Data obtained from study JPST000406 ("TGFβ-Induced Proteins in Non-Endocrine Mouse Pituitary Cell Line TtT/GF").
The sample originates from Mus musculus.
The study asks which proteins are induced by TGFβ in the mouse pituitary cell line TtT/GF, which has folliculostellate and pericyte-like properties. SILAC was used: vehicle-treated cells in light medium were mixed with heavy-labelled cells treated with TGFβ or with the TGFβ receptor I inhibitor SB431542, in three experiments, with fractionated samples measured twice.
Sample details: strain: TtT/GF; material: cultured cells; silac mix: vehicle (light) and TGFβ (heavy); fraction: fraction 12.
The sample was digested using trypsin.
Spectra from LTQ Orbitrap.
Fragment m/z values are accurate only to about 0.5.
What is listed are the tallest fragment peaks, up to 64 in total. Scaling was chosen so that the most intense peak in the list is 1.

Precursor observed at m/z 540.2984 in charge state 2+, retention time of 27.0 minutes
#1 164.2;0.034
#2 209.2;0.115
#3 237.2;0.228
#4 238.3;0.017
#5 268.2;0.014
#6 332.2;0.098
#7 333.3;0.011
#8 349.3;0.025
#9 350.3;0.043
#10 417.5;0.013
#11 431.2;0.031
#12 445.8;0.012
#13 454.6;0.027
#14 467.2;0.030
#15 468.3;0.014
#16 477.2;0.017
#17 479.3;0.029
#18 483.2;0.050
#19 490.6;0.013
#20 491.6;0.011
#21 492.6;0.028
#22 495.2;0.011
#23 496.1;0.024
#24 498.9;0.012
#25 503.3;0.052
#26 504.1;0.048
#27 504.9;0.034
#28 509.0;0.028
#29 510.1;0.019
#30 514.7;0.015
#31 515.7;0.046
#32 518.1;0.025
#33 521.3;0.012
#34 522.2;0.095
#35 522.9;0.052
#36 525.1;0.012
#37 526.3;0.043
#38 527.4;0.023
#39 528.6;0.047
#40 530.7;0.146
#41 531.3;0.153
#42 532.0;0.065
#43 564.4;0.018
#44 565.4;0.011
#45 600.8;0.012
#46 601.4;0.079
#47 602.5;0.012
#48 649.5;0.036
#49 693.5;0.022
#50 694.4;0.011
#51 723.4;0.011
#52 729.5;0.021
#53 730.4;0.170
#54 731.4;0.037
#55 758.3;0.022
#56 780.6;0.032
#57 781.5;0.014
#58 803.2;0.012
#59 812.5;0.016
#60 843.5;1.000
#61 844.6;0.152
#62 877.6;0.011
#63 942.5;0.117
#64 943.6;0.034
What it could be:
  HVIEAVYSR(+6.02) (0.99)
PTMs: a heavy SILAC label on R9 | Precursor mass error: -4.1 ppm | Explained intensity: 65% | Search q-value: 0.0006 | Taxon: Mus musculus | Order taken from the database: A5-V6, S8-R9
Peak assignments:
164.2,y(1)-NH3
209.2,a(2)
237.2,b(2)
332.2,b(3)-H2O
350.3,b(3)
431.2,y(3)
479.3,b(4)
531.3,precursor-H2O++
601.4,y(5)
602.5,y(5) 13C
649.5,b(6)
730.4,y(6)
731.4,y(6) 13C
812.5,b(7)
843.5,y(7)
844.6,y(7) 13C
942.5,y(8)
943.6,y(8) 13C